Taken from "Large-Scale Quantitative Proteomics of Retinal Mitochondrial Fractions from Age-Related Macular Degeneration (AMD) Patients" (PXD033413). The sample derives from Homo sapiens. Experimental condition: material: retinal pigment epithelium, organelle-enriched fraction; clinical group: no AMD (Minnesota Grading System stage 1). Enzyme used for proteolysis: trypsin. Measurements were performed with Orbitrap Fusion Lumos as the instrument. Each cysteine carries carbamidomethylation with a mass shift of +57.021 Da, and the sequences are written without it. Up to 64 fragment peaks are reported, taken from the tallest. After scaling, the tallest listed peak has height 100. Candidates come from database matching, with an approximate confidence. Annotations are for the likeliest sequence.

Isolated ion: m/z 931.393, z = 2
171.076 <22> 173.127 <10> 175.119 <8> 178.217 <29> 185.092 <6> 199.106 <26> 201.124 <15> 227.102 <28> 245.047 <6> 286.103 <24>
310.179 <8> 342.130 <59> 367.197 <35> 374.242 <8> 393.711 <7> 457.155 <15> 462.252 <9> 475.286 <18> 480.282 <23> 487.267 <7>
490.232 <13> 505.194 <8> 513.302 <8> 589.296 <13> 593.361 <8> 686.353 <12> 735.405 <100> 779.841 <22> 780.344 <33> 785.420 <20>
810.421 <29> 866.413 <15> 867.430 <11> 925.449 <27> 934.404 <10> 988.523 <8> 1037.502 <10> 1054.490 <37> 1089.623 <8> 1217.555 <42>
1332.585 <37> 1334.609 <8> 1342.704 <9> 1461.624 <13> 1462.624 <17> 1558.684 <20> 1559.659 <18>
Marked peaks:
* 171.076 = b(2)-H2O
* 286.103 = b(3)-H2O
* 310.179 = y(2)
* 342.130 = int DPE
* 367.197 = y(3)
* 457.155 = int DPED
* 480.282 = y(4)
* 505.194 = int PEDY
* 593.361 = y(5)
* 779.841 = y(13)²⁺
* 780.344 = y(13)²⁺+i
* 810.421 = y(7)
* 925.449 = y(8)
* 1054.490 = y(9)
* 1217.555 = y(10)
* 1332.585 = y(11)
* 1461.624 = y(12)
* 1462.624 = y(12)+i
* 1558.684 = y(13)
Peptide: STDPEDYEDGCILGYK, 0.99
Modified residues: only the fixed ones
Molecular formula: C79H116N18O32S
Calculated monoisotopic mass: 1860.7724 Da
Bond coverage: 11 of 15
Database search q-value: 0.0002
Protein: Sortilin (SORT1, Q99523)
Location: 624-639
Protein's organism: Homo sapiens
Precursor neutral mass: 1860.771 Da
Cleavage: one end was not made by the enzyme
Order not shown by the fragments: S1-D3, G10-C11, Y15-K16